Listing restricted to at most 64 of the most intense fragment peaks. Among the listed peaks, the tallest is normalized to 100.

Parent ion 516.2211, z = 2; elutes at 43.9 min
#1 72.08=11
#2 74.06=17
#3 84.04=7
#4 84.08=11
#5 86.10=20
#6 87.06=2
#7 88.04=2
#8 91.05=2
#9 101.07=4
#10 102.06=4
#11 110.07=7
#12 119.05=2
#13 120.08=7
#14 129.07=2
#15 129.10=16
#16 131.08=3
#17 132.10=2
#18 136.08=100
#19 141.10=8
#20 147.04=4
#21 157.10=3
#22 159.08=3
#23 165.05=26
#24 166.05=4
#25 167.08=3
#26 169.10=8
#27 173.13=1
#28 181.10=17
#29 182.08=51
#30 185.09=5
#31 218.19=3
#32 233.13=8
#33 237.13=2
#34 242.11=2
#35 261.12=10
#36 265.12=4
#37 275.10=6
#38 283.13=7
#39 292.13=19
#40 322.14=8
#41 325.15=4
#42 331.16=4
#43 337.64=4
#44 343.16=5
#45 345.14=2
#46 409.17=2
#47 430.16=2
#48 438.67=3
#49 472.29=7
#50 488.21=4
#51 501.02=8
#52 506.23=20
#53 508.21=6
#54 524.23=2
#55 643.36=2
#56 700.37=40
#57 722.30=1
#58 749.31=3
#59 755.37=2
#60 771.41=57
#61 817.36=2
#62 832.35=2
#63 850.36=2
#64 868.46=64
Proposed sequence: YQTDPSGTY
Conf.: almost certain
Modifications: none
Theoretical neutral mass: 1030.4244 Da
Mass error: +3.2 ppm
Explained intensity: 40%
Bond coverage: 4 of 8
Precursor neutral mass: 1030.428 Da
Stretches of unproven order: Y1-Q2, T3-D4, P5-G7
Annotated peaks: y1 at 182.08, y2 at 283.13, y5 at 524.23, b2 at 292.13, b4 at 508.21, b7 at 749.31, b8 at 850.36, y2-H2O at 265.12, y3-H2O at 322.14, y4-H2O at 409.17, y5-H2O at 506.23, y7-H2O at 722.30, b2-NH3 at 275.10, b8-H2O at 832.35, int(PSG) at 242.11, int(PSGT) at 343.16, int(QTD) at 345.14, T immonium at 74.06, Q-NH3 immonium at 84.04, D immonium at 88.04, Q immonium at 101.07, Y immonium at 136.08

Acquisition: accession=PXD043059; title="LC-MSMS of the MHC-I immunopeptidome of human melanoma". Sampled organism(s): Homo sapiens. No enzymatic digestion preceded the measurement of these peptides. Spectra were acquired on orbitrap.